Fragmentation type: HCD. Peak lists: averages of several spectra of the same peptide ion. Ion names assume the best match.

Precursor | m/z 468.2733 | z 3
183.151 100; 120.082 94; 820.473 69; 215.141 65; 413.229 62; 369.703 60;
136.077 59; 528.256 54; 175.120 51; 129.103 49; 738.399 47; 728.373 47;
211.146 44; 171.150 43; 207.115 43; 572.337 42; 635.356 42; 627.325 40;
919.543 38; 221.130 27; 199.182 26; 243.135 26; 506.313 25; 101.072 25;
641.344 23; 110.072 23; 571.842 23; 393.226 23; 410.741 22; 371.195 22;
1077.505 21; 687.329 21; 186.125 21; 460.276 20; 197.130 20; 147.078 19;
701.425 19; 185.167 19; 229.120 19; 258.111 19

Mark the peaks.
y1: 175.12
y3: 393.23
y4: 506.31
y5: 635.36
y7: 820.47
y7²⁺: 410.74
y8: 919.54
y8²⁺: 460.28
b2: 243.14
b3: 371.20
y10-H2O²⁺: 571.84
y10-NH3²⁺: 572.34
a2: 215.14
imm Q: 101.07
imm F: 120.08

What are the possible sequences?
LEQLVGKELFAR
ID confidence: very strong, 99%

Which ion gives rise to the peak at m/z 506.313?
Assignment for m/z 506.313: y4, i.e. the last 4 residues (LFAR), charge 1+.

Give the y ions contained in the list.
y1, y3, y4, y5, y7 and y8.